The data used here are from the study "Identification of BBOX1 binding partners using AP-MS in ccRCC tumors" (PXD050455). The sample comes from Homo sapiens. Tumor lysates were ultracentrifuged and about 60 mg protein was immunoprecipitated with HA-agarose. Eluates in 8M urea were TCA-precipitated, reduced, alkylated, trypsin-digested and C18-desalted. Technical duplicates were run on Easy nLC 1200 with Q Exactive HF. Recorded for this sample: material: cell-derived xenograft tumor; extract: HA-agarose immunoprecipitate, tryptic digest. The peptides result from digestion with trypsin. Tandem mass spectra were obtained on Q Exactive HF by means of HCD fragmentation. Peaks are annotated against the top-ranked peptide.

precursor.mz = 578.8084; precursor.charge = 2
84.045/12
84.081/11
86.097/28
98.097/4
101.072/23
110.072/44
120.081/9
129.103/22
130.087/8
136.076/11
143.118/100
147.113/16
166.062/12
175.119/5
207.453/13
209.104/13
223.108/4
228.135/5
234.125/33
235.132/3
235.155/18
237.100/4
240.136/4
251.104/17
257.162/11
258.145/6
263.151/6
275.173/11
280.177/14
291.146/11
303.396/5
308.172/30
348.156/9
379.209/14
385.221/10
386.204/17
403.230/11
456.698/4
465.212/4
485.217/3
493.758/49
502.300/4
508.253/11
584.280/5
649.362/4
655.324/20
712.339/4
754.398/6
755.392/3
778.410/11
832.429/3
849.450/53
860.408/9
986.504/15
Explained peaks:
143.118  a1+
849.450  y7+
493.758  y8++
110.072  imm H
308.172  b2+
86.097  imm L/I
101.072  imm Q
129.103  y1-H2O+
655.324  b5+
386.204  y3-NH3+
147.113  y1+
986.504  y8+
280.177  a2+
379.209  b3+
209.104  internal HA
84.045  imm E-H2O
778.410  y6+
275.173  y2+
508.253  b4+
403.230  y3+
257.162  y2-H2O+
84.081  imm K-NH3
385.221  y3-H2O+
120.081  imm F
348.156  internal AEF
130.087  y1-NH3+
258.145  y2-NH3+
754.398  b6+
228.135  internal VQ
502.300  y4+
649.362  y5+
832.429  y7-NH3+
485.217  internal HAEF
Assignment: (cam)-IHAEFVQQK
Confidence in the match: high
Calculated monoisotopic mass: 1155.6037 Da
Error: -1.2 ppm
Bonds covered: 8 of 8
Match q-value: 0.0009
Organism: Homo sapiens
Measured neutral mass: 1155.602 Da
Residues whose order the peaks leave open: none